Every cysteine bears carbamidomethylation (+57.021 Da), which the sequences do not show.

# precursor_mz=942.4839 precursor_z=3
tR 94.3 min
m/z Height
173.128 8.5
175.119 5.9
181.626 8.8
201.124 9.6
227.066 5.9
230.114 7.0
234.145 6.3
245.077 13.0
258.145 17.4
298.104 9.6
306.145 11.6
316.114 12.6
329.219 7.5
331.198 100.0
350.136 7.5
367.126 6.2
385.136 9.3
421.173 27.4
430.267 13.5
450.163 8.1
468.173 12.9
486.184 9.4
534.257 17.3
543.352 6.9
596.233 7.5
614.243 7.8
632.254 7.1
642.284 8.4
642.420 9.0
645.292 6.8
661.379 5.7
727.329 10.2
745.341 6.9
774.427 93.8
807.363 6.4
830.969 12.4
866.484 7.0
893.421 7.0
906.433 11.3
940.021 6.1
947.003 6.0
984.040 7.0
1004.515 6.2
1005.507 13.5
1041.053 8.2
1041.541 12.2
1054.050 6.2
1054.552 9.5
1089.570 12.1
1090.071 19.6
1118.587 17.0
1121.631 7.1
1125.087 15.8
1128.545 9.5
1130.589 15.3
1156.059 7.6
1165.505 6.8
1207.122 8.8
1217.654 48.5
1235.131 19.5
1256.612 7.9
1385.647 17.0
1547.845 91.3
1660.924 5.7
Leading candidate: EDASTQLDSFAIPESLDQHVVLVPSK (confident, 99%)
Monoisotopic mass: 2824.4131 Da; Cleavages seen: 15 of 25; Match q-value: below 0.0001; Precursor neutral mass: 2824.430 Da; Stretches of unproven order: E1-D2, S4-Q6, D8-S9, P13-E14, S15-L16, D17-V20, S25-K26
Peak identities:
  234.145 y2 +SK
  331.198 y3 +P
  430.267 y4 +V
  543.352 y5 +L
  642.420 y6 +V
  1121.631 y10
  661.379 y12++ +SL
  1547.845 y14 +PE
  774.427 y14++
  1660.924 y15 +I
  830.969 y15++
  866.484 y16++ +A
  940.021 y17++ +F
  1041.053 y19++ +DS
  245.077 b2 +ED
  316.114 b3 +A
  632.254 b6 +STQ
  745.341 b7 +L
  1165.505 b11
  227.066 b2-H2O
  298.104 b3-H2O
  385.136 b4-H2O
  486.184 b5-H2O
  614.243 b6-H2O
  727.329 b7-H2O
  173.128 int SL-CO
  201.124 int SL
  230.114 int TQ
  306.145 int SFA
  350.136 int DSF
  421.173 int DSFA

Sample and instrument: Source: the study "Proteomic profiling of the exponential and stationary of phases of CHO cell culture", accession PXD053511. The sample is from Cricetulus griseus. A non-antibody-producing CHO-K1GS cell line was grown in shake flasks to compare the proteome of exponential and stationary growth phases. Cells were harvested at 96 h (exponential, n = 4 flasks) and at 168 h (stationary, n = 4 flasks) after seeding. Proteins were subjected to digestion with trypsin. The spectra come from Orbitrap Eclipse, and fragmentation was by HCD.